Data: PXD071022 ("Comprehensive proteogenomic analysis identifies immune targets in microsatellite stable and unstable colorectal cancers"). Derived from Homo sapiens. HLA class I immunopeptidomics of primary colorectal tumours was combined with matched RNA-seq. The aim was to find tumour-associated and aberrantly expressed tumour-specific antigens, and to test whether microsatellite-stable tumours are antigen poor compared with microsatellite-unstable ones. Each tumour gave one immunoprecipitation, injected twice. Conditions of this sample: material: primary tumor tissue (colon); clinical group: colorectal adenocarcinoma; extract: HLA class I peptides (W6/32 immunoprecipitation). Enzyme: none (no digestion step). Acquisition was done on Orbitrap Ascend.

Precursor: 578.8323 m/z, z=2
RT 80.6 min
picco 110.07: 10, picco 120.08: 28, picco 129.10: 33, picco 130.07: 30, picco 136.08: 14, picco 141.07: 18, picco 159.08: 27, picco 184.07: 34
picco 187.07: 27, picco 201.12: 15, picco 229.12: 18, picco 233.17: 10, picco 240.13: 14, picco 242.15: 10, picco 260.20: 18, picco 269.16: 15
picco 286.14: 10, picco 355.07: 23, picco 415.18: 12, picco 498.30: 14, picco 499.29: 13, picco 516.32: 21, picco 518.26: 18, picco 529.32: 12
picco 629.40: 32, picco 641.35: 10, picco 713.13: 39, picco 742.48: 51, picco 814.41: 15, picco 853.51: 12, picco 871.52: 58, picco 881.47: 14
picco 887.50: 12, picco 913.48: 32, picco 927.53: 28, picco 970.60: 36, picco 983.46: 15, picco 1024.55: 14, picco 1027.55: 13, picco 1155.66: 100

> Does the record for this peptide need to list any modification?
No, none to report.

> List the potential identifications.
  GEVELLQQKL, probability 0.99

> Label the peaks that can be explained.
260.20	y2
516.32	y4
629.40	y5
742.48	y6
871.52	y7
970.60	y8
187.07	b2
286.14	b3
415.18	b4
641.35	b6
498.30	y4-18
499.29	y4-17
853.51	y7-18
159.08	a2

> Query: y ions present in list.
y2, y4, y5, y6, y7 and y8.

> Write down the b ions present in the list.
b2, b3, b4 and b6.

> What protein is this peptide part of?
Pericentrin (PCNT, O95613), residues 1527 to 1536.

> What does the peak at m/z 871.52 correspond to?
Ion: y7. m/z: 871.52. Corresponds to the last 7 residues (ELLQQKL), charge 1+.